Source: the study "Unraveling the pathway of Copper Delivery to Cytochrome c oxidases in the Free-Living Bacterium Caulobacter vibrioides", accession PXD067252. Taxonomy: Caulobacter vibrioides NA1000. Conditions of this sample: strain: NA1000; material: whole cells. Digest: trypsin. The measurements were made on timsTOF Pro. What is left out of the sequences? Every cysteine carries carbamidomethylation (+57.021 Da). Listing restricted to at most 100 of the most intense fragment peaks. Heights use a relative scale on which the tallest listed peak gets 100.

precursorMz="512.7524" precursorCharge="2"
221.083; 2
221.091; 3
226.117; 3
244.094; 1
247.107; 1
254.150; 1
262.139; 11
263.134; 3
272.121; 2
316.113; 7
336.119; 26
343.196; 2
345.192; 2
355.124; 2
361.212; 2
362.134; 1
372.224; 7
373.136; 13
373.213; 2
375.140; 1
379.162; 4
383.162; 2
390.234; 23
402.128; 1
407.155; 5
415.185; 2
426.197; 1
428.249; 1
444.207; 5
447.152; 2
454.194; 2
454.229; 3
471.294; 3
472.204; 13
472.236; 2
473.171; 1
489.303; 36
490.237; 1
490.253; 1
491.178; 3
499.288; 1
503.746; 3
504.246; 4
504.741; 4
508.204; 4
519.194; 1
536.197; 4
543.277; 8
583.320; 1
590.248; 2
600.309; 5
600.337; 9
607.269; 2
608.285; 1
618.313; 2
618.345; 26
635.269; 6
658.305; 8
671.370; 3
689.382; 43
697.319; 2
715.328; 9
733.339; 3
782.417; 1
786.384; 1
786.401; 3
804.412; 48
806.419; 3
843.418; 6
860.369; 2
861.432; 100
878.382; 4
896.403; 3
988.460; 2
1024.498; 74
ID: YGDAEVKDK
Confidence in the match: near certain, 99%
Competing matches: nothing close
Chemical formula: C44H69N11O17; Theoretical neutral mass: 1023.4873 Da; Mass error: +2.9 ppm; Intensity explained: 81%; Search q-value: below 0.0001; Species: Caulobacter vibrioides; Order not shown by the fragments: none
Peaks accounted for:
262.139,y2 +DK
390.234,y3 +K
489.303,y4 +V
618.345,y5 +E
689.382,y6 +A
345.192,y6^2
804.412,y7 +D
861.432,y8 +G
221.091,b2 +YG
336.119,b3 +D
407.155,b4 +A
536.197,b5 +E
635.269,b6 +V
878.382,b8 +KD
372.224,y3-H2O
373.213,y3-NH3
471.294,y4-H2O
600.337,y5-H2O
671.370,y6-H2O
786.401,y7-H2O
843.418,y8-H2O
860.369,b8-H2O
379.162,a4
508.204,a5
607.269,a6
503.746,parent-H2O^2
1024.498,parent
244.094,internal GDA
316.113,internal DAE
343.196,internal VKD
373.136,internal GDAE
415.185,internal DAEV
428.249,internal AEVK
504.246,parent-H2O^2+i